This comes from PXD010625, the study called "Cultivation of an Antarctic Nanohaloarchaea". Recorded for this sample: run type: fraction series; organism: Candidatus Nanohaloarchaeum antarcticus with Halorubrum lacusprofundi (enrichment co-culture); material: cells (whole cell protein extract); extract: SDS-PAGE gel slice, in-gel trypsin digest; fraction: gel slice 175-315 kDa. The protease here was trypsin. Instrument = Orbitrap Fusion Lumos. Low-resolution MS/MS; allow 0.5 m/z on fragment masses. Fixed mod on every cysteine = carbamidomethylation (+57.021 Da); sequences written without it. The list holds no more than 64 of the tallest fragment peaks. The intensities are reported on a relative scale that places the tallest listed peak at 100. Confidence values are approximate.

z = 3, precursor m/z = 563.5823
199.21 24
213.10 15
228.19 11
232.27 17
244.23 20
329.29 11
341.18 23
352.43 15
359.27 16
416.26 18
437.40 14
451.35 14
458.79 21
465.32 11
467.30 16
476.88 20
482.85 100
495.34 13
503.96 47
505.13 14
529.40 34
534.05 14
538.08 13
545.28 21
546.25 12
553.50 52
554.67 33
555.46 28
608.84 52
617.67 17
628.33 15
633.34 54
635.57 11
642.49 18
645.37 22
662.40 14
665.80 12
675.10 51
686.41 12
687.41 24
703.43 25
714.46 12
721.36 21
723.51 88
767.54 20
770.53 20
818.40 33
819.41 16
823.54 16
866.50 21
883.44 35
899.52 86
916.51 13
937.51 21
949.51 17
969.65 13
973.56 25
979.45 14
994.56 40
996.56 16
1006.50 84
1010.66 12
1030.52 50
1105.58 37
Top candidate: AGDPDQVGMDHDIYR 0.99
Molecular formula: C70H105N21O26S
Share of listed intensity explained: 39%
Bond coverage: 9 of 14
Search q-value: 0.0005
Neutral mass: 1687.725 Da
Annotated peaks: {"451.35": "y3", "703.43": "y5", "352.43": "y5++", "818.40": "y6", "949.51": "y7", "1006.50": "y8", "503.96": "y8++", "1105.58": "y9", "553.50": "y9++", "617.67": "y10++", "675.10": "y11++", "723.51": "y12++", "482.85": "y12+++", "244.23": "b3", "341.18": "b4", "686.41": "y5-NH3", "819.41": "y6 isotope"}